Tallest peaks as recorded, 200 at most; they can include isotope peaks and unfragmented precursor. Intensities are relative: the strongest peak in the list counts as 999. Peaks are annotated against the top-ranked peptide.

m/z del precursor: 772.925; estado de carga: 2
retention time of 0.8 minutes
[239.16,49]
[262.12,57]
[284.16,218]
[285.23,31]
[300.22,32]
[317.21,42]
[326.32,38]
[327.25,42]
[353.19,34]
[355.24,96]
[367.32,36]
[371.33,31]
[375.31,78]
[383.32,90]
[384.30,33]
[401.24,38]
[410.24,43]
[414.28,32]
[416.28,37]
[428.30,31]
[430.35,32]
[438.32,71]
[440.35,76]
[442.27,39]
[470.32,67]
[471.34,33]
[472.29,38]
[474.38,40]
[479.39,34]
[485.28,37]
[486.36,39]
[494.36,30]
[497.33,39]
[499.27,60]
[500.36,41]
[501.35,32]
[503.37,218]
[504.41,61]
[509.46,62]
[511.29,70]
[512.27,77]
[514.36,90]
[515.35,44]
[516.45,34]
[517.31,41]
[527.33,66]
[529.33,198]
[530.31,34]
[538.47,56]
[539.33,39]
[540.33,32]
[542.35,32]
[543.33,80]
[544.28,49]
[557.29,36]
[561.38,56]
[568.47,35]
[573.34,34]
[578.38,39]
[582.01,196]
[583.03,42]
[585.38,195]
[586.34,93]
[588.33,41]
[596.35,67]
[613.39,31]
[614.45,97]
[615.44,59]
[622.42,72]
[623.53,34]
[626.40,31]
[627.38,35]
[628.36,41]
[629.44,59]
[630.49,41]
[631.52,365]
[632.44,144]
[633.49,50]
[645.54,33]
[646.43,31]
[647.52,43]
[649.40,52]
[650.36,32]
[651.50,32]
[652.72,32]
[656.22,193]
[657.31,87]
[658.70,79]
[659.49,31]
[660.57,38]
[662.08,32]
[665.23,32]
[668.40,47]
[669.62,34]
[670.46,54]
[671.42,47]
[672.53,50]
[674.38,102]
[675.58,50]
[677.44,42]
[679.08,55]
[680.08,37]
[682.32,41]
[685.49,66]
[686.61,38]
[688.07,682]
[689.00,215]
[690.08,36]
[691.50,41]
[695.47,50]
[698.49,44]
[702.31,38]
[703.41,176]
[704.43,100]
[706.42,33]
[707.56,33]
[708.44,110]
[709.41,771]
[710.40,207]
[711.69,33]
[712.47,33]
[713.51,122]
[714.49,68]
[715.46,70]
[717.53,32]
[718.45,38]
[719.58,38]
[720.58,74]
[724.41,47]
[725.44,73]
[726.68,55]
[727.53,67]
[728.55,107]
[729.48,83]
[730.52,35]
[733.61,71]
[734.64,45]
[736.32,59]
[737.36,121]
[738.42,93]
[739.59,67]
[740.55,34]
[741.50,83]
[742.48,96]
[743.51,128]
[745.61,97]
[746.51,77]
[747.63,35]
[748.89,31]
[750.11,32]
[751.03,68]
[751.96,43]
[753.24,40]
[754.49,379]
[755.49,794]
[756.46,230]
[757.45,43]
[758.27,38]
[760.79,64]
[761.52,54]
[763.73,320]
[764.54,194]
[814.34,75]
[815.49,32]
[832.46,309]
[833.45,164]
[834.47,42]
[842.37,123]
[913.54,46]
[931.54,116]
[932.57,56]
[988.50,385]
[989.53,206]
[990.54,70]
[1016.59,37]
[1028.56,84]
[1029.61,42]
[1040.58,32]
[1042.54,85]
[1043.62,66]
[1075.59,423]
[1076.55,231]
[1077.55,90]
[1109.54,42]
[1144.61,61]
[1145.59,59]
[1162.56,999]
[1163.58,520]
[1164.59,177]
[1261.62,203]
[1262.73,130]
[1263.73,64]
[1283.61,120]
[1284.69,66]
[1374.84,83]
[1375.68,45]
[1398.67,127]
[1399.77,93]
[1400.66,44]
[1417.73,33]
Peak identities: y11 = 1162.56; y13^2 = 688.07; y11 isotope = 1163.58; y10 = 1075.59; y9 = 988.50; y12^2 = 631.52; parent-H2O^2 = 763.73; y7 = 832.46; y10 isotope = 1076.55; y4 = 503.37; b3 = 284.16; y9 isotope = 989.53; y12 = 1261.62; a6 = 529.33; y11^2 = 582.01; y6 = 703.41; y7 isotope = 833.45; y12 isotope = 1262.73; b14 = 1398.67; b9 = 842.37; b8 = 713.51; y14^2 = 737.36; b13 = 1283.61; y8 = 931.54; y14-H2O^2 = 728.55; y6 isotope = 704.43; a4 = 355.24; b14 isotope = 1399.77; b4 = 383.32; b11 = 1042.54; y13 = 1374.84; b8 isotope = 714.49; b5 = 470.32; b7-H2O = 596.35; b11 isotope = 1043.62; b13 isotope = 1284.69; y4 isotope = 504.41; y2 = 262.12; y8 isotope = 932.57; y13 isotope = 1375.68; a5 = 442.27; y4-H2O = 485.28; b6 = 557.29; b4 isotope = 384.30
Proposed peptide: AVLVSSGVEAEKLDK 0.99
Modified residues: none
Molecular formula: C67H117N17O24
Theoretical neutral mass: 1543.8457 Da
Intensity explained: 43%
Cleavages seen: 12 of 14
Order not shown by the fragments: A10-E11, K12-L13

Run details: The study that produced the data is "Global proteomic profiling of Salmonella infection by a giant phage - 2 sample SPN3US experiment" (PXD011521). The protease here was trypsin. Instrument: LTQ Orbitrap Velos. Fragment tolerance: 0.5 m/z.